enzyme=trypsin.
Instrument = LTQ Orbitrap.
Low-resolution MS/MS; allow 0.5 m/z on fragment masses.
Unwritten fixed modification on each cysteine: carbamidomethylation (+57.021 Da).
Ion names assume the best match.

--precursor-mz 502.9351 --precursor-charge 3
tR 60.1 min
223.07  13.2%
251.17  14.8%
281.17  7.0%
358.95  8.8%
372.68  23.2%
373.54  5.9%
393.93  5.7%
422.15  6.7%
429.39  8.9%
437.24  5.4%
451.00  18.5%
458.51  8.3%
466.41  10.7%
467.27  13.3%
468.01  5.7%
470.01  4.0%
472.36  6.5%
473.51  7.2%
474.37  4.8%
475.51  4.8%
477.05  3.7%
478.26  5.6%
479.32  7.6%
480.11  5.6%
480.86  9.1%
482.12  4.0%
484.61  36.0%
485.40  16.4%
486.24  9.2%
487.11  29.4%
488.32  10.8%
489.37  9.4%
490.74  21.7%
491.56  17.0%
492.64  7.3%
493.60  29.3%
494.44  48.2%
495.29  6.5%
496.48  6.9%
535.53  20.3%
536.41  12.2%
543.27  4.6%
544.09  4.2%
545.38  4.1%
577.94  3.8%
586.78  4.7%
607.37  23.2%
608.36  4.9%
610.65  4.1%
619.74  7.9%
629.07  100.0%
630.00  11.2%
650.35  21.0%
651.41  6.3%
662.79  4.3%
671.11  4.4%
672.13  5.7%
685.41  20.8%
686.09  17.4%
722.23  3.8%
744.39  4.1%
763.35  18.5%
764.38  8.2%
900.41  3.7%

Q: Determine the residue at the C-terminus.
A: Lysine, i.e. K.

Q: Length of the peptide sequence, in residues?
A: 14 amino acid residues.

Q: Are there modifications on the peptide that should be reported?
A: None.

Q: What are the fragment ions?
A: y4+ = 422.15, y6+ +DI = 650.35, y7+ +I = 763.35, y8+ +H = 900.41, y8++ = 451.00, y12++ = 629.07, y13++ +I = 685.41, b2+ +HI = 251.17, b4+ +GE = 437.24, b6+ +VA = 607.37, b7+ +H = 744.39, b7++ = 372.68, b8++ +I = 429.39, b9++ +D = 487.11, b10++ +I = 543.27, a2+ = 223.07, b6+ iso1 = 608.36, y6+ iso1 = 651.41, y7+ iso1 = 764.38

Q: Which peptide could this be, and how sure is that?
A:
- HIGEVAHIDISTSK: 99%

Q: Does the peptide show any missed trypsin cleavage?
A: Zero missed sites.

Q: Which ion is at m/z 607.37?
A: m/z: 607.37 | Ion: b6+ | Description: the first 6 residues (HIGEVA), charge 1+

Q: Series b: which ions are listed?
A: b2, b4, b6, b7, b8, b9 and b10.